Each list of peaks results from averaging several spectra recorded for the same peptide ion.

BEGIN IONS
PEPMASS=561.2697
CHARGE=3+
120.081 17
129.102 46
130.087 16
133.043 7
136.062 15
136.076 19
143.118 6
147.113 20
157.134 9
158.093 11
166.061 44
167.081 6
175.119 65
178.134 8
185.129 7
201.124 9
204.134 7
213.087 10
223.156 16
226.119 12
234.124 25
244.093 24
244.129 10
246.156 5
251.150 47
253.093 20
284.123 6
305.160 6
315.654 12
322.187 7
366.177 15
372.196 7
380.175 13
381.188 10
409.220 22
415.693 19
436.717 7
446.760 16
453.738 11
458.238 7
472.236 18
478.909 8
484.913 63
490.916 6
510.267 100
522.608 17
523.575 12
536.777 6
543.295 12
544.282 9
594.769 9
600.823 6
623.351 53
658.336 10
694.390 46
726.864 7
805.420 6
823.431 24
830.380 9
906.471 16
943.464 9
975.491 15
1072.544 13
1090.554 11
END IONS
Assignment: IHDKPST[+79.9663]EAITSFR
Confidence: 75%
Runners-up: IHDKPS[+79.9663]TEAITSFR, probability 20%
Positional isomers that this scan does not fully resolve.
Source protein: Ribonuclease R (rnr, P21499) | Protein positions: 485-498 | Organism: Escherichia coli
Annotated peaks under the best match: 120.081 (F immonium); 157.134 (internal-AI-CO); 158.093 (y1-NH3); 175.119 (y1); 185.129 (internal-AI); 223.156 (a2); 244.129 (internal-DK); 251.150 (b2); 253.093 (internal-HD); 305.160 (y2-NH3); 322.187 (y2); 366.177 (b3); 381.188 (internal-HDK); 409.220 (y3); 453.738 (y8-H3PO4++); 510.267 (y4); 523.575 (y13+++); 594.769 (y10++); 623.351 (y5); 694.390 (y6); 805.420 (y7-H2O); 823.431 (y7); 906.471 (y8-H3PO4); 1090.554 (y10-H3PO4)

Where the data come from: The biological source of the sample is Escherichia coli. Fragmentation: HCD.